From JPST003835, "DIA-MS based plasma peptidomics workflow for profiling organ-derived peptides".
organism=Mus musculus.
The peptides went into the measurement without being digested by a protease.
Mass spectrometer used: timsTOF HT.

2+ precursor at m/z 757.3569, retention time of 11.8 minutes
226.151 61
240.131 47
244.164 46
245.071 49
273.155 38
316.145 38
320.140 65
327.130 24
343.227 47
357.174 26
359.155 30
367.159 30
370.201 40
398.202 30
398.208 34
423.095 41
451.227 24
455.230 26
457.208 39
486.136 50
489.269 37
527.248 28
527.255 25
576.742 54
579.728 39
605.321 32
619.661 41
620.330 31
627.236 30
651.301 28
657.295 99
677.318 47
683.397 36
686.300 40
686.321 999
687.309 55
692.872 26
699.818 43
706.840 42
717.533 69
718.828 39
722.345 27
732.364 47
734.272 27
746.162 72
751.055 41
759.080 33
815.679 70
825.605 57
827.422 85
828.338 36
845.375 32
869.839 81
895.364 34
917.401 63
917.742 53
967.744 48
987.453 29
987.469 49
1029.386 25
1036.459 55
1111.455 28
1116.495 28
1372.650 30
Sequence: AAPASEAAEEEDVPK
Confidence: very likely
Modified residues: none; Calculated monoisotopic mass: 1512.6944 Da; Precursor error: +3.2 ppm; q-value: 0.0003; Protein: Large ribosomal subunit protein bL12m (Mrpl12, Q9DB15); Residues: 112-126; Precursor neutral mass: 1512.699 Da; Order taken from the database: A4-S5, E9-D12, P14-K15
Annotated peaks:
240.131 → b3
244.164 → y2
343.227 → y3
359.155 → internal ASEA
398.202 → b5
527.248 → b6
651.301 → b8-18
677.318 → y13-18(2+)
686.321 → y13(2+)
845.375 → y7
987.469 → y9
1116.495 → y10